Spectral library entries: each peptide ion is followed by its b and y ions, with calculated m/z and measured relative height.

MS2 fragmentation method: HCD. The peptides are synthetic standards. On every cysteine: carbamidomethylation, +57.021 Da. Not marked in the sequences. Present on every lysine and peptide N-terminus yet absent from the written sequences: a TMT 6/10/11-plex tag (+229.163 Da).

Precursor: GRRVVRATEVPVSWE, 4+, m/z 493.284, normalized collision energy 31
148.060|673 (y1);334.140|204 (y2);418.925|143 (b9(3+));421.172|20 (y3);
443.293|41 (b2);451.947|367 (b10(3+));484.298|918 (b11(3+));517.321|979 (b12(3+));
546.332|999 (b13(3+));608.358|184 (b14(3+));627.883|61 (b9(2+));677.417|245 (b10(2+));
775.478|102 (b12(2+));818.994|82 (b13(2+))

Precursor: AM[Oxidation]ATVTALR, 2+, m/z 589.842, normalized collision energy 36
175.119|999 (y1);288.203|40 (y2);301.207|250 (b1);359.240|80 (y3);
448.243|40 (b2);460.288|70 (y4);519.280|30 (b3);559.356|280 (y5);
620.328|150 (b4);660.404|160 (y6);719.396|150 (b5);731.441|420 (y7);
820.444|140 (b6);891.481|130 (b7)

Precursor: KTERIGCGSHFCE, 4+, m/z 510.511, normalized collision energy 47
148.060|340 (y1);294.218|220 (b1(2+));308.091|999 (y2);325.211|170 (b4(3+));
344.742|150 (b2(2+));362.906|20 (b5(3+));381.913|90 (b6(3+));409.263|480 (b3(2+));
435.257|210 (b7(3+));454.264|440 (b8(3+));455.159|30 (y3);483.275|649 (b9(3+));
487.313|280 (b4(2+));528.961|60 (b10(3+));572.366|160 (b6(2+));587.428|120 (b1);
652.381|190 (b7(2+));680.892|470 (b8(2+));724.408|360 (b9(2+));817.518|70 (b3)

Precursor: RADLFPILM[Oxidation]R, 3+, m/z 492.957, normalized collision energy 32
175.119|156 (y1);286.671|999 (b3(2+));323.191|78 (y5(2+));343.213|104 (b4(2+));
416.748|234 (b5(2+));435.238|39 (y3);465.274|208 (b6(2+));521.816|221 (b7(2+));
548.323|26 (y4);572.335|52 (b3);578.358|104 (b8(2+));645.375|156 (y5);
685.419|52 (b4);832.488|117 (b5);905.528|65 (y7);1042.625|13 (b7)

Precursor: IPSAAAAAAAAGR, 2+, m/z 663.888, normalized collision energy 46
175.119|629 (y1);232.140|120 (y2);303.178|130 (y3);343.254|899 (b1);
374.215|180 (y4);440.307|30 (b2);445.252|140 (y5);516.289|170 (y6);
527.339|50 (b3);587.326|160 (y7);598.376|200 (b4);658.363|130 (y8);
669.413|320 (b5);729.400|130 (y9);740.450|180 (b6);800.437|110 (y10);
811.488|90 (b7);882.525|40 (b8);887.469|200 (y11);953.562|30 (b9);
984.522|999 (y12)

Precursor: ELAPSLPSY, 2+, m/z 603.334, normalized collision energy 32
182.081|70 (y1);269.113|210 (y2);359.213|70 (b1);366.166|799 (y3);
472.297|180 (b2);479.250|20 (y4);543.334|649 (b3);640.387|40 (b4);
727.419|839 (b5);840.503|999 (b6);1024.588|30 (b8)

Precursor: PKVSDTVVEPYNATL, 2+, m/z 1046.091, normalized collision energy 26
593.366|110 (b7(2+));642.900|220 (b8(2+));678.346|549 (y6);707.421|979 (b9(2+));
755.948|210 (b10(2+));807.388|100 (y7);837.479|290 (b11(2+));894.501|689 (b12(2+));
930.019|999 (b13(2+));980.543|549 (b14(2+));985.608|190 (b5);1185.724|190 (b7);
1284.793|370 (b8);1413.835|719 (b9)

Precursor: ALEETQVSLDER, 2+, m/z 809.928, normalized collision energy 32
175.119|228 (y1);301.207|200 (b1);304.162|999 (y2);414.291|114 (b2);
419.188|29 (y3);543.334|143 (b3);619.305|57 (y5);672.377|171 (b4);
718.373|29 (y6);773.424|86 (b5);846.432|29 (y7);901.483|228 (b6);
947.479|114 (y8);1000.551|171 (b7);1076.522|114 (y9);1087.583|86 (b8);
1205.564|114 (y10);1315.694|400 (b10);1318.649|143 (y11);1444.737|57 (b11)

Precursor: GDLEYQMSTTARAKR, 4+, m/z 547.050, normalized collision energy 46
175.119|180 (y1);287.192|50 (b1);302.211|10 (y3(2+));373.898|10 (y8(3+));
402.219|999 (b2);415.780|20 (y5(2+));417.578|10 (y9(3+));466.304|30 (y6(2+));
515.303|529 (b3);516.827|50 (y7(2+));560.343|180 (y8(2+));595.328|20 (y13(3+));
603.414|20 (y3);625.864|150 (y9(2+));644.345|849 (b4);689.893|50 (y10(2+));
771.425|20 (y11(2+));807.409|90 (b5);935.467|30 (b6)

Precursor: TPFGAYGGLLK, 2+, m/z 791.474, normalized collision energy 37
331.218|999 (b1);376.276|599 (y1);489.360|340 (y2);575.339|100 (b3);
602.444|100 (y3);626.369|90 (y10(2+));632.361|140 (b4);659.465|170 (y4);
703.398|200 (b5);716.487|509 (y5);866.461|100 (b6);879.550|370 (y6);
923.482|50 (b7);950.587|110 (y7);980.504|130 (b8);1007.609|300 (y8);
1093.588|160 (b9);1154.677|120 (y9);1206.672|70 (b10);1251.730|739 (y10)

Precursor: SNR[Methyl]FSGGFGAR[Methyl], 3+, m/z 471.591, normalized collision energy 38
189.135|999 (y1);232.634|40 (y4(2+));260.172|50 (y2);301.185|210 (b3(2+));
317.193|390 (y3);374.719|30 (b4(2+));406.706|10 (y8(2+));418.235|30 (b5(2+));
431.245|250 (b2);446.746|40 (b6(2+));464.262|140 (y4);475.256|280 (b7(2+));
491.764|40 (y9(2+));521.283|260 (y5);548.786|330 (y10(2+));577.301|859 (b9(2+));
578.305|799 (y6);612.820|330 (b10(2+));665.337|769 (y7);812.405|330 (y8);
949.505|20 (b7);1153.595|40 (b9)

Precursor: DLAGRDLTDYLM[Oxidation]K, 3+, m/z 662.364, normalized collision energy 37
345.197|120 (b1);371.724|40 (b5(2+));376.276|140 (y1);429.238|160 (b6(2+));
458.281|40 (b2);485.780|20 (b7(2+));523.311|60 (y2);529.318|50 (b3);
536.303|30 (b8(2+));586.340|20 (b4);593.817|999 (b9(2+));636.395|40 (y3);
675.349|80 (b10(2+));731.891|70 (b11(2+));799.459|70 (y4);820.948|20 (y12(2+));
914.485|60 (y5);1186.627|20 (b9)

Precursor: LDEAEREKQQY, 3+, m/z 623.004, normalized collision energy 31
458.281|500 (b2);587.324|500 (b3);640.843|999 (y8(2+));705.365|999 (y9(2+))